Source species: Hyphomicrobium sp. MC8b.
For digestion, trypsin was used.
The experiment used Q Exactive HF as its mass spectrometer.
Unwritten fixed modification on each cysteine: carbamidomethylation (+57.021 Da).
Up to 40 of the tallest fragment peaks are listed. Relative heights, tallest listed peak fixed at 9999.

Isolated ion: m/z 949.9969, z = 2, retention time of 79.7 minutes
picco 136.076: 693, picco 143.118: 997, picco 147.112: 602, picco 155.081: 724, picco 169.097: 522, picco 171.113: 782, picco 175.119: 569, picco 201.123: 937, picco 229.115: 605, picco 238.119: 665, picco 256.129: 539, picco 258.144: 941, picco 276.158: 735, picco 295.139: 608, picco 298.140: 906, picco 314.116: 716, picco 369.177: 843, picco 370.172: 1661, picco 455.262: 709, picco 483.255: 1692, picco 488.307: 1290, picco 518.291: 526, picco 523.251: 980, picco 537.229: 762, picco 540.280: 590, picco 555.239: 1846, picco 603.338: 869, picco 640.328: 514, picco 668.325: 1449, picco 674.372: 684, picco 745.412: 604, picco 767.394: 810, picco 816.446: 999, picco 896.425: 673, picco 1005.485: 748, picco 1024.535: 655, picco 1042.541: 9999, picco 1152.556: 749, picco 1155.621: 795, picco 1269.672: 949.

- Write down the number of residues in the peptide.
  It has 19 residues.

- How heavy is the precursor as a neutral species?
  1897.979 Da, obtained as 2 × (m/z − 1.00728).

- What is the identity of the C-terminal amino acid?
  K, that is, lysine.

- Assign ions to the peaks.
  y1	147.112
y2	276.158
y4	488.307
y5	603.338
y6	674.372
y7	745.412
y8	816.446
y10	1042.541
y11	1155.621
y12	1269.672
b2	171.113
y2-H2O	258.144
y10-H2O	1024.535
a2	143.118
internal GP	155.081
internal PGT-H2O	238.119
internal PGT	256.129
internal PEA	298.140
internal PEAA	369.177
internal PGTN	370.172
internal PGTNI	483.255
internal PEAAAD	555.239

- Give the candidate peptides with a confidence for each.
  AVFGPGTNIPEAAADLVEK
Chance of being right: 0.99